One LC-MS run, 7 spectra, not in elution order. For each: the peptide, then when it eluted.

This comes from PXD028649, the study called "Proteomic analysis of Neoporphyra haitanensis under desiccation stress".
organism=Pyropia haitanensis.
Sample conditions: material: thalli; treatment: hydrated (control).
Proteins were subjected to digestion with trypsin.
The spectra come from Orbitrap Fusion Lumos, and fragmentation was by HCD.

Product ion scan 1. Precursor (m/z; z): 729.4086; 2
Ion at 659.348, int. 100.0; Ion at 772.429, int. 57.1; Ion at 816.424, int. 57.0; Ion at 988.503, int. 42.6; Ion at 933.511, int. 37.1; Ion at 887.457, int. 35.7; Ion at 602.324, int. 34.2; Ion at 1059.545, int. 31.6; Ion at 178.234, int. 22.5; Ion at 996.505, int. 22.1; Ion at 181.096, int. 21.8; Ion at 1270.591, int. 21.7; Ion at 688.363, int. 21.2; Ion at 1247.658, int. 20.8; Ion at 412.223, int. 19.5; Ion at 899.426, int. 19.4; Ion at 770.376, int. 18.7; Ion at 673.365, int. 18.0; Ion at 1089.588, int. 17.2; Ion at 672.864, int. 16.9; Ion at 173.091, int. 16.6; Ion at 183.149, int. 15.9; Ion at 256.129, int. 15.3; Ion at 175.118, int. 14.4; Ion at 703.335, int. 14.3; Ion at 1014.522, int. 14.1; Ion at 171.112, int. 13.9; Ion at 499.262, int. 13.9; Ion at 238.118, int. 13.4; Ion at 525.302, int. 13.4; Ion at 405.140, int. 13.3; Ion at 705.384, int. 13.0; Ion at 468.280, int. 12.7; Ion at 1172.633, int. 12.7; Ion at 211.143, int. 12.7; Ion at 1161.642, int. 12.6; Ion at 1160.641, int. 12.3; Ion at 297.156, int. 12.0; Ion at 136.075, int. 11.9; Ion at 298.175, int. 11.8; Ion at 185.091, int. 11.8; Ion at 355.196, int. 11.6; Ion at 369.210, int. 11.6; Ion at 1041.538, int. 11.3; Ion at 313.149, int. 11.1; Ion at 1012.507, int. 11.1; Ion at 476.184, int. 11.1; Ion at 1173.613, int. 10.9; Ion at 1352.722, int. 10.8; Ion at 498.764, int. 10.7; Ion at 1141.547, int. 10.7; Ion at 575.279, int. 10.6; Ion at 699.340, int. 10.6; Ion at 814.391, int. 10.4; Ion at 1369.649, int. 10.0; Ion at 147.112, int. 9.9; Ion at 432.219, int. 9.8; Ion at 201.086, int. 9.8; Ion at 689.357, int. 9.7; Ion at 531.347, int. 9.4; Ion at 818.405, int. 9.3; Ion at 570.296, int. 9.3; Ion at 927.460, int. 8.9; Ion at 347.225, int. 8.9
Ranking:
1) LPSAGVGDMVLATVK | 99%
What each peak is:
* 933.51 = y9
* 1247.66 = y13
* 673.37 = y14(2+) M+1
* 1089.59 = y11
* 672.86 = y14(2+)
* 183.15 = a2
* 525.30 = b6
* 211.14 = b2
* 1161.64 = y12 M+1
* 1160.64 = y12
* 298.18 = b3
* 369.21 = b4
* 147.11 = y1
* 531.35 = y5
* 927.46 = b10
* 347.23 = y3
RT: 48.2 min

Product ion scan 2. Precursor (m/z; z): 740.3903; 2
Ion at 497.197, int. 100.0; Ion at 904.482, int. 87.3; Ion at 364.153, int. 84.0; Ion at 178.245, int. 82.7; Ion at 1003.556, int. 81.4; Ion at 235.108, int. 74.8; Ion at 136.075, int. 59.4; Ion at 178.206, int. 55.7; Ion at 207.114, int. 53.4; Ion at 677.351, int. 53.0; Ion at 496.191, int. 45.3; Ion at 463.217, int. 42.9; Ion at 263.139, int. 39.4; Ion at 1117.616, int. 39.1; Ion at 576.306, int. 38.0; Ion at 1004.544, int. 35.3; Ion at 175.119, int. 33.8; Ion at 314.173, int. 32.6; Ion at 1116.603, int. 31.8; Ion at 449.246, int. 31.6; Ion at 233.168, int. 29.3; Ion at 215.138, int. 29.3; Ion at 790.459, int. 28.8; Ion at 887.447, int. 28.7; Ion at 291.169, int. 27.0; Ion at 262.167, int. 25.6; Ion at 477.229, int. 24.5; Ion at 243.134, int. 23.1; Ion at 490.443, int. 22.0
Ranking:
1) YAEIVNLTLGDGSK | 99%
What each peak is:
* 904.48 = b8
* 364.15 = b3
* 1003.56 = y10
* 235.11 = b2
* 136.08 = Imm-Y
* 207.11 = a2
* 677.35 = y7
* 463.22 = y5
* 576.31 = b5
* 314.17 = AEI internal
* 887.45 = b8-NH3
* 291.17 = y3
* 243.13 = EI internal
RT: 44.7 min

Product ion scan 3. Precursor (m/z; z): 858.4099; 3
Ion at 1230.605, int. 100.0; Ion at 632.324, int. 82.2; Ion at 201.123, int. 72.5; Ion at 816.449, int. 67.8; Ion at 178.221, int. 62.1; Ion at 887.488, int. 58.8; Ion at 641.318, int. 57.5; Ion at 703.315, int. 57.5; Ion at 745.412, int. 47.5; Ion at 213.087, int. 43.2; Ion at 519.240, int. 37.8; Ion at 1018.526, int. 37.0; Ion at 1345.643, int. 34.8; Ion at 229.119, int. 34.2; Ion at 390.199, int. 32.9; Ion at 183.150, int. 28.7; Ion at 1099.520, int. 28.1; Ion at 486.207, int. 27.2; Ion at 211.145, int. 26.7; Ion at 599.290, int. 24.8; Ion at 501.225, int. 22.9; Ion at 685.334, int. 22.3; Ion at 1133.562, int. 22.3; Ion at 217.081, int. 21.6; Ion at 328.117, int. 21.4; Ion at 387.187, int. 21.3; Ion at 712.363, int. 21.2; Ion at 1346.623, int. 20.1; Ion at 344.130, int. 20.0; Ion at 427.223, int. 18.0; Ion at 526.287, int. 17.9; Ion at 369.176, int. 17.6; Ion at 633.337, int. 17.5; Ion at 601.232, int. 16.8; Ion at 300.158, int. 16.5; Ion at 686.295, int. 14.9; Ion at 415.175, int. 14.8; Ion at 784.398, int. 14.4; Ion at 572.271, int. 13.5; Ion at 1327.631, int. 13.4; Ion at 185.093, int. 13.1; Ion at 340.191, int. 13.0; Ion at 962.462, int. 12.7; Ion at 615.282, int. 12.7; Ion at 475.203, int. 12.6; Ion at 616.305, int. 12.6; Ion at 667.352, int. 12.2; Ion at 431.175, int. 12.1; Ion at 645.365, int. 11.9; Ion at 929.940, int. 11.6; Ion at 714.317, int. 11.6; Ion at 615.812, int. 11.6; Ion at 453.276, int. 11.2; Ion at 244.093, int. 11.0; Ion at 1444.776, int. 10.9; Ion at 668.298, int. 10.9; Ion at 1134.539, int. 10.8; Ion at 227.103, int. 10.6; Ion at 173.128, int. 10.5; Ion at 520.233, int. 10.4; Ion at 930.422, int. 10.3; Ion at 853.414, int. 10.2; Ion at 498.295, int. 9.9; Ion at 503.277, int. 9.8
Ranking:
1) DIASMNAPLSEVDPDMAAIIENEK | 99%
What each peak is:
* 1230.61 = y11
* 632.32 = y5
* 201.12 = a2
* 816.45 = y7
* 887.49 = y8
* 641.32 = PLSEVD internal
* 703.32 = b7
* 745.41 = y6
* 213.09 = DP internal
* 519.24 = y4
* 1018.53 = y9
* 1345.64 = y12
* 229.12 = b2
* 390.20 = y3
* 183.15 = PL-CO internal
* 211.15 = PL internal
* 599.29 = PDMAAI internal
* 501.23 = y4-H2O
* 1133.56 = y10
* 217.08 = SE internal
* 328.12 = DPD internal
* 387.19 = b4
* 344.13 = PDM internal
* 427.22 = PLSE internal
* 526.29 = PLSEV internal
* 369.18 = b4-H2O
* 300.16 = b3
* 1327.63 = y12-H2O
* 185.09 = DP-CO internal
* 962.46 = y18-H2O(2+)
* 615.81 = y11(2+)
* 244.09 = EN internal
RT: 57.3 min

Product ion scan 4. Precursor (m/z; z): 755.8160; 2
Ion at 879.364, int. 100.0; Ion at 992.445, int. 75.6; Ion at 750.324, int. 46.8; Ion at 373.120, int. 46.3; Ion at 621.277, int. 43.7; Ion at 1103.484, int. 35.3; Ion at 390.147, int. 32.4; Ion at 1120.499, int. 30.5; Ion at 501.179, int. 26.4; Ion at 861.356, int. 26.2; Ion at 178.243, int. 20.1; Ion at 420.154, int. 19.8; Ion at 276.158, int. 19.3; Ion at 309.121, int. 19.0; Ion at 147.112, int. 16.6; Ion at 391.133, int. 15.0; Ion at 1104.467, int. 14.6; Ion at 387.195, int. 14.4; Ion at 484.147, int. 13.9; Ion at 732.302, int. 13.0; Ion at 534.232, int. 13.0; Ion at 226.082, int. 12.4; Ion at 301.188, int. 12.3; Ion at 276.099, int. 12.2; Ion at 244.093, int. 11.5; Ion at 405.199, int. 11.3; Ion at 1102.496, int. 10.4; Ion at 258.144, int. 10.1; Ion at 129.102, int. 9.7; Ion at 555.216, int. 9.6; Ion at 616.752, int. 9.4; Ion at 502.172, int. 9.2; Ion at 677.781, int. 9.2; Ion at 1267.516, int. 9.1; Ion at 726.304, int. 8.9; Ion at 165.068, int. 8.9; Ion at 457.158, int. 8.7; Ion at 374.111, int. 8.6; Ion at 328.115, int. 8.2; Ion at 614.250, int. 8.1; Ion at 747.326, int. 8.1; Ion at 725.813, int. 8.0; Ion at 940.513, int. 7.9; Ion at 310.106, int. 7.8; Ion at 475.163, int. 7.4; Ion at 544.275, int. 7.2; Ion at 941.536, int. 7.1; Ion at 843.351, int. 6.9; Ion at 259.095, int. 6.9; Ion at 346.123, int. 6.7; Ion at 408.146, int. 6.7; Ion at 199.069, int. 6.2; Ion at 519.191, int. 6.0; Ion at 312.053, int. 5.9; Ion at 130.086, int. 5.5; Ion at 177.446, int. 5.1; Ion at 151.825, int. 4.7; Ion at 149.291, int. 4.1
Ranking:
1) ENM[Oxidation]QLEESEEEK | 99%
What each peak is:
* 879.36 = y7
* 992.45 = y8
* 750.32 = y6
* 373.12 = b3-H2O
* 621.28 = y5
* 1103.48 = y9-NH3
* 390.15 = NM[Oxidation]Q internal
* 1120.50 = y9
* 501.18 = b4-H2O
* 861.36 = y7-H2O
* 276.16 = y2
* 147.11 = y1
* 391.13 = b3
* 387.20 = y3-H2O
* 732.30 = y6-H2O
* 534.23 = y4
* 226.08 = b2-H2O
* 244.09 = b2
* 405.20 = y3
* 1102.50 = y9-H2O
* 258.14 = y2-H2O
* 129.10 = y1-H2O
* 1267.52 = y10
* 328.12 = EES-H2O internal
* 614.25 = b5-H2O
* 259.10 = EE internal
* 346.12 = EES internal
* 519.19 = b4
* 130.09 = y1-NH3
RT: 9.1 min

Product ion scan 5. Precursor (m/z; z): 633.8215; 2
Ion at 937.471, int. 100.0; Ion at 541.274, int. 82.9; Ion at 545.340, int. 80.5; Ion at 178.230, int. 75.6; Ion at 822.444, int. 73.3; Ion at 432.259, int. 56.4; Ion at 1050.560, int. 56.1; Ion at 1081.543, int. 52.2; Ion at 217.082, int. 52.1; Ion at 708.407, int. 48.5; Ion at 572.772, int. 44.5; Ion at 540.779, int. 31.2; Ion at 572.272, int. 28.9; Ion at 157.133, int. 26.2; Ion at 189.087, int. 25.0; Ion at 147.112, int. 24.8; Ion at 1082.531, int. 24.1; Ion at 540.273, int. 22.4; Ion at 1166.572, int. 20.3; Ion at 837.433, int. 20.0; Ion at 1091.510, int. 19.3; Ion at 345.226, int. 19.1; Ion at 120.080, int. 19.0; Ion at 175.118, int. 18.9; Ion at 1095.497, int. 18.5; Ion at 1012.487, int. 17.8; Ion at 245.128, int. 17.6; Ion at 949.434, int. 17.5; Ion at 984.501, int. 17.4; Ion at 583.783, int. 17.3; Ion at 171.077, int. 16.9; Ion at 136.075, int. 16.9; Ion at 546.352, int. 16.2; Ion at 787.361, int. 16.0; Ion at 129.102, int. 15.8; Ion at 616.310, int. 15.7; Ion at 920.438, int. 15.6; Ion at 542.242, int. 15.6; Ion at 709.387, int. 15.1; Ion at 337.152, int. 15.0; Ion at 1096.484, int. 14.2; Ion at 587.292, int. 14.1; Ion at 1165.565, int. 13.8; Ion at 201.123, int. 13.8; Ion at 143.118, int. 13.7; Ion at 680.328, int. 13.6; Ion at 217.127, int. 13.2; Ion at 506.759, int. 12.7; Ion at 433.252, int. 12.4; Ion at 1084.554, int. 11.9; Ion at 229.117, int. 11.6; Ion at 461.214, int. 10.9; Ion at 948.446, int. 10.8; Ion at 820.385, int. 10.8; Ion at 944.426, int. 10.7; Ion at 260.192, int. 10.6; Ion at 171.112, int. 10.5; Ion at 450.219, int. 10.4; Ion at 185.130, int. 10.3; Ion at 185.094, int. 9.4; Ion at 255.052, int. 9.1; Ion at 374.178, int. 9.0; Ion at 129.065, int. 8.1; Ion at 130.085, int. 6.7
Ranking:
1) TDLDNYLSGLR | 99%
What each peak is:
* 937.47 = y8
* 545.34 = y5
* 822.44 = y7
* 432.26 = y4
* 1050.56 = y9
* 217.08 = b2
* 708.41 = y6
* 189.09 = a2
* 345.23 = y3
* 175.12 = y1
* 136.08 = Imm-Y
* 920.44 = y8-NH3
* 1165.57 = y10
RT: 45.9 min

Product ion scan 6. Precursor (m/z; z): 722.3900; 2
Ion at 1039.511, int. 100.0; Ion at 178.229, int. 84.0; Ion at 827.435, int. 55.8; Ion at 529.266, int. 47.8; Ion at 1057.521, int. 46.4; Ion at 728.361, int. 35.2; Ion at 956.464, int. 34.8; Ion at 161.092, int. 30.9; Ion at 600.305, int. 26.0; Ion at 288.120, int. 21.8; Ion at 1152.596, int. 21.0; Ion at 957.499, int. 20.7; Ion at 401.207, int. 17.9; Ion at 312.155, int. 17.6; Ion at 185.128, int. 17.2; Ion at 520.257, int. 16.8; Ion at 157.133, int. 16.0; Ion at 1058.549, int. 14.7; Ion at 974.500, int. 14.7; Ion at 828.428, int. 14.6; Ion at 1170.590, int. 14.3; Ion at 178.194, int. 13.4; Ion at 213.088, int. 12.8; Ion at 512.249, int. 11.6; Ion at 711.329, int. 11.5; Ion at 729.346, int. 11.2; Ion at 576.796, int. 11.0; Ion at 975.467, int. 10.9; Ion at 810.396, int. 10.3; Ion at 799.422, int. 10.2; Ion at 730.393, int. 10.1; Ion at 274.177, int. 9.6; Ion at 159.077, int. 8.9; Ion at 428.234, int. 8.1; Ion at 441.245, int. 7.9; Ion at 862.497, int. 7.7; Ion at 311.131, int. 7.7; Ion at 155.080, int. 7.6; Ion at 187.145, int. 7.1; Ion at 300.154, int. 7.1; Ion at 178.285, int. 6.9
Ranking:
1) TGELQAQVETLLAA | 99%
What each peak is:
* 1039.51 = b10-H2O
* 827.44 = b8
* 529.27 = b5
* 1057.52 = b10
* 728.36 = b7
* 956.46 = b9
* 161.09 = y2
* 600.31 = b6
* 288.12 = b3
* 1152.60 = b11-H2O
* 401.21 = b4
* 185.13 = LA internal
* 157.13 = LA-CO internal
* 1170.59 = b11
* 711.33 = b7-NH3
* 810.40 = b8-NH3
* 274.18 = y3
* 159.08 = b2
* 441.25 = LQAQ internal
* 300.15 = GEL internal
RT: 58.2 min

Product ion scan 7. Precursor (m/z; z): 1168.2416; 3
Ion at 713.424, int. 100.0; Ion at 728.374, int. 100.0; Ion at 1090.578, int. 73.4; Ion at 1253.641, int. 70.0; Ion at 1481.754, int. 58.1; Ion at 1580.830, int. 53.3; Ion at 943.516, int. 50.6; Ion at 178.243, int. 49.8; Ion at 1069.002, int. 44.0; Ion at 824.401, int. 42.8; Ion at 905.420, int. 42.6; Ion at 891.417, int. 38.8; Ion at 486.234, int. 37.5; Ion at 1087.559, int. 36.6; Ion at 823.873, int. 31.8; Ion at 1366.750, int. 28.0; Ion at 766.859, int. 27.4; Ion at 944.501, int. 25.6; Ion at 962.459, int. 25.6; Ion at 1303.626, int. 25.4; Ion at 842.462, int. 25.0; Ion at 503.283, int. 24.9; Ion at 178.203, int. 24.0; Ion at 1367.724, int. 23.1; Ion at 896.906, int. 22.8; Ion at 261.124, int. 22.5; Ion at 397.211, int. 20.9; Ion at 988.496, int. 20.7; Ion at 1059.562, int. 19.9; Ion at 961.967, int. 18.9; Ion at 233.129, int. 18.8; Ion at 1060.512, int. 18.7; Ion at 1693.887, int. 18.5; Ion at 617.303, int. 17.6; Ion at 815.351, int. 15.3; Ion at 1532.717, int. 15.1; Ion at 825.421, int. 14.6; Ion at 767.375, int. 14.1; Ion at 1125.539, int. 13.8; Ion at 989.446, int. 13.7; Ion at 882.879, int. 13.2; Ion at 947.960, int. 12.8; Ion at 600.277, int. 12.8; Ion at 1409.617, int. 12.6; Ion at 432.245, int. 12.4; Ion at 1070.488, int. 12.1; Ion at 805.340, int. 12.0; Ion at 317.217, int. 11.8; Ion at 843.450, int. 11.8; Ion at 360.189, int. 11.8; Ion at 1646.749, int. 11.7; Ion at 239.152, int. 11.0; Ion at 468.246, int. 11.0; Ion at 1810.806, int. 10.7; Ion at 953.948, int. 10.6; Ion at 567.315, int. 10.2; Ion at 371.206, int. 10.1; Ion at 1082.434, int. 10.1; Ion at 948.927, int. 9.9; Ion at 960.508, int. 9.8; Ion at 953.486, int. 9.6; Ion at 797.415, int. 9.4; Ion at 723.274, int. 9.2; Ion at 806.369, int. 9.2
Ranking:
1) VRDDGGKPYVTDNDNYIVDLYFTEPIADAVK | 99%
What each peak is:
* 713.42 = y7
* 728.37 = b7
* 1090.58 = y10
* 1253.64 = y11
* 1481.75 = y13
* 1580.83 = y14
* 943.52 = y9
* 1069.00 = b19(2+)
* 905.42 = b16(2+)
* 486.23 = b4
* 1087.56 = b10
* 823.87 = b15(2+)
* 1366.75 = y12
* 766.86 = b14(2+)
* 1303.63 = b12
* 842.46 = y8
* 503.28 = y5
* 896.91 = b16-NH3(2+)
* 261.12 = PY internal
* 397.21 = PIAD internal
* 988.50 = b9
* 1059.56 = a10
* 961.97 = b17(2+)
* 233.13 = PY-CO internal
* 1693.89 = y15
* 815.35 = b15-NH3(2+)
* 1532.72 = b14
* 825.42 = b8
* 1125.54 = b20(2+)
* 600.28 = b6
* 432.25 = y4
* 317.22 = y3
* 1646.75 = b15
* 239.15 = b2-NH3
* 468.25 = PIADA internal
* 567.32 = PIADAV internal
* 371.21 = b3
RT: 55.6 min